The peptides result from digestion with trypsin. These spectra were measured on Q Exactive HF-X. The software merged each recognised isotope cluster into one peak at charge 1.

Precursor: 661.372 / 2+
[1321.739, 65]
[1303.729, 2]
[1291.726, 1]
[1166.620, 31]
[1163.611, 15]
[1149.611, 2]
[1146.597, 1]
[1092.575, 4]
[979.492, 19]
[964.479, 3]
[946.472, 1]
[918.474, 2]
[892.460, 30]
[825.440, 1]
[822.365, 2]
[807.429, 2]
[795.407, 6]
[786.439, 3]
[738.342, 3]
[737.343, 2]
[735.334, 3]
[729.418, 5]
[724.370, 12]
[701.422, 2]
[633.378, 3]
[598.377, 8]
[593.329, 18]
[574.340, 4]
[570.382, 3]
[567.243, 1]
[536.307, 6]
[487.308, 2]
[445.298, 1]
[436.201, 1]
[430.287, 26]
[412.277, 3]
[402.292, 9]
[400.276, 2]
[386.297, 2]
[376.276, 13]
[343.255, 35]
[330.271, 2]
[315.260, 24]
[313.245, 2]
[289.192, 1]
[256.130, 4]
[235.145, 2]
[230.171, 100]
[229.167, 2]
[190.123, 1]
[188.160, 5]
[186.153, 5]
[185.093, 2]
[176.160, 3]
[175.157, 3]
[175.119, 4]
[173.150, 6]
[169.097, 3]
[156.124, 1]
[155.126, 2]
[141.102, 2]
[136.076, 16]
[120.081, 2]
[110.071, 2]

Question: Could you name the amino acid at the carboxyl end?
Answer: It is lysine (K).

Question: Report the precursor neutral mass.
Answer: Taking the proton mass 1.00728 off the m/z and then multiplying by 2 gives 1320.729 Da.

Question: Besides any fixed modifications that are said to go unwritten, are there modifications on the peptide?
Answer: Yes, this peptide carries a TMT 6/10/11-plex tag on the N-terminus, carbamidomethylation on C7 and a TMT 6/10/11-plex tag on K8.

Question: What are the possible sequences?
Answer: (tmt)-LSPAMGC(cam)K(tmt)
Posterior probability: 0.99

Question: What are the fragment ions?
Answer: 376.28 is y1, 536.31 is y2, 593.33 is y3, 724.37 is y4, 795.41 is y5, 892.46 is y6, 979.49 is y7, 343.26 is b1, 430.29 is b2, 598.38 is b4, 729.42 is b5, 786.44 is b6, 946.47 is b7, 412.28 is b2-H2O, 315.26 is a1, 402.29 is a2, 570.38 is a4, 701.42 is a5, 918.47 is a7, 1321.74 is p, 256.13 is int. SPA, 230.17 is tag ion

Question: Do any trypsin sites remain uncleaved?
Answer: The peptide contains none.

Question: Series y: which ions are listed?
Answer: y1, y2, y3, y4, y5, y6 and y7.

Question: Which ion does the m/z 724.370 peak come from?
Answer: The signal at m/z 724.370 is annotated y4: the last 4 residues (MGCK), charge 1+.

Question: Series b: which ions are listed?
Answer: b1, b2, b4, b5, b6 and b7.